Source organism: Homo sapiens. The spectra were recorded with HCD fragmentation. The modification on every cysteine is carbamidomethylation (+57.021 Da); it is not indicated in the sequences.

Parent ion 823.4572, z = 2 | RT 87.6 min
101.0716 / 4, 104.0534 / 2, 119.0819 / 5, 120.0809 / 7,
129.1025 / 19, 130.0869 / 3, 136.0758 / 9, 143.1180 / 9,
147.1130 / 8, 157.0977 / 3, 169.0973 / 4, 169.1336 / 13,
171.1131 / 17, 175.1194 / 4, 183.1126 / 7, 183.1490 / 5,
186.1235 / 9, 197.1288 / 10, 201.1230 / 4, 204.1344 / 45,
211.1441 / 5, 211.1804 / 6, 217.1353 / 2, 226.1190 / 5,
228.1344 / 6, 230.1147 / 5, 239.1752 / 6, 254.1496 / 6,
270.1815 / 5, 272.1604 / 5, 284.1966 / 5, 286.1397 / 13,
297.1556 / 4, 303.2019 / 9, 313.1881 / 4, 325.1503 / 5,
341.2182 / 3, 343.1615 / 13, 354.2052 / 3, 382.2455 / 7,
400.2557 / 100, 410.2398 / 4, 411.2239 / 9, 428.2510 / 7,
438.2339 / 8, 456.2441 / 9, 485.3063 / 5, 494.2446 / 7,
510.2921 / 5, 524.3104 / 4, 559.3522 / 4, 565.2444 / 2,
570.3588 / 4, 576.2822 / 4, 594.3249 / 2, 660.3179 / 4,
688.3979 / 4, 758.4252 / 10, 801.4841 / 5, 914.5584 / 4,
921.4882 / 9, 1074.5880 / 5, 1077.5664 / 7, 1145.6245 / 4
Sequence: LGLGDLGVYGMGIPVGK
Posterior probability: 90%
Other candidates: none
Modifications: none; Calculated monoisotopic mass: 1644.8909 Da; Matched intensity: 72%; Cleavages seen: 12 of 16
Fragment matches: y4 (400.2557), y2 (204.1344), y1-H2O (129.1025), b2 (171.1131), int(GLGD) (343.1615), int(LGD) (286.1397), int(PV-CO) (169.1336), int(PV) (197.1288), y8 (758.4252), y9 (921.4882), a2 (143.1180), Imm-Y (136.0758), y3 (303.2019), y2-H2O (186.1235), b5 (456.2441), y1 (147.1130), b5-H2O (438.2339), y11 (1077.5664), y4-H2O (382.2455), a5 (428.2510), int(PVG) (254.1496), int(GLG) (228.1344), int(IP-CO) (183.1490), b3 (284.1966), int(LGV) (270.1815), int(IP) (211.1441), y6 (570.3588), int(GV) (157.0977), b4 (341.2182), y1-NH3 (130.0869), Imm-M (104.0534)